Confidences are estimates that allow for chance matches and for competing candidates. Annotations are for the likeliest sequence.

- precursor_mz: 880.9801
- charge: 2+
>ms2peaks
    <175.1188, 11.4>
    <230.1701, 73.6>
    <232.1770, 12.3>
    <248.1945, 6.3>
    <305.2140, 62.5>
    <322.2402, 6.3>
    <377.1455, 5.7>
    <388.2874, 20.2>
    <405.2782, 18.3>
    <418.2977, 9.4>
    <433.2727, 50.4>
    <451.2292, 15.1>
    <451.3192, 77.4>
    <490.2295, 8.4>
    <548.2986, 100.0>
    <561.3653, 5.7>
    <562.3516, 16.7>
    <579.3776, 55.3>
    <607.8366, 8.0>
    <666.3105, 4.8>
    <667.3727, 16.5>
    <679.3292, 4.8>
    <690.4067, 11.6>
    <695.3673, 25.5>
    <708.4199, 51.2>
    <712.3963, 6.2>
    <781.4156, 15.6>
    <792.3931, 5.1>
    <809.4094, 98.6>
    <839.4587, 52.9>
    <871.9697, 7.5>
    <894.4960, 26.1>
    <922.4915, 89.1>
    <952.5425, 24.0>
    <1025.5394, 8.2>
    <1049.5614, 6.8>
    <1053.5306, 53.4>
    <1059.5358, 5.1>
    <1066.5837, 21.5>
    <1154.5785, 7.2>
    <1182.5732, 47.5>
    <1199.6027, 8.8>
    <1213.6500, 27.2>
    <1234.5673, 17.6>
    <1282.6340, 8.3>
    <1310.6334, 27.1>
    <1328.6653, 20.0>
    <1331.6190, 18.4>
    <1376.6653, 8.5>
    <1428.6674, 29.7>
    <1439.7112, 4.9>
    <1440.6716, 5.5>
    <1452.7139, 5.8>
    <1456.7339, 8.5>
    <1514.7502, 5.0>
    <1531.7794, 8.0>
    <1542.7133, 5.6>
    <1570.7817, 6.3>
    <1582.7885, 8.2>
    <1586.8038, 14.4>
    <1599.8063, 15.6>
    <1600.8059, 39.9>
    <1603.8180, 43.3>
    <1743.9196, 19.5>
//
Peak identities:
mz,ion
451.32,y1 +K(+304.21)
579.38,y2 +Q
708.42,y3 +E
839.46,y4 +M
952.54,y5 +L
1066.58,y6 +N
1213.65,y7 +F
433.27,b1 +(+304.21)-Q
548.30,b2 +D
695.37,b3 +F
809.41,b4 +N
922.49,b5 +L
1053.53,b6 +M
1182.57,b7 +E
1310.63,b8 +Q
561.37,y2-H2O
562.35,y2-NH3
690.41,y3-H2O
1049.56,y6-NH3
405.28,a1
667.37,a3
781.42,a4
894.50,a5
1025.54,a6
1154.58,a7
1282.63,a8
871.97,parent-H2O^2
377.15,internal DFN
490.23,internal DFNL
305.21,cleaved tag
First choice: (+304.21)-QDFNLMEQK(+304.21)
Reliability: 0.99
Formula: C65[13C]14H127N15[15N]4O23S
Theoretical neutral mass: 1759.9424 Da
Intensity explained: 68%
Bond coverage: 8 of 8
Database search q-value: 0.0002
Protein's organism: Mus musculus
Residues whose order the peaks leave open: none

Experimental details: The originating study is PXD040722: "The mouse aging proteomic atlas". The sample was obtained from Mus musculus. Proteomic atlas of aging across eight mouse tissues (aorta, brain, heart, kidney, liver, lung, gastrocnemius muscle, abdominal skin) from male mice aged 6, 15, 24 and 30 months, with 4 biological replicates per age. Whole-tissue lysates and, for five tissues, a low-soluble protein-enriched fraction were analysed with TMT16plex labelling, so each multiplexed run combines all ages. Experimental condition: strain: C57BL/6J; genotype: wild type; mixed in run: ages 6, 15, 24 and 30 months. For digestion, trypsin was used. Spectra were acquired on Orbitrap Fusion Lumos.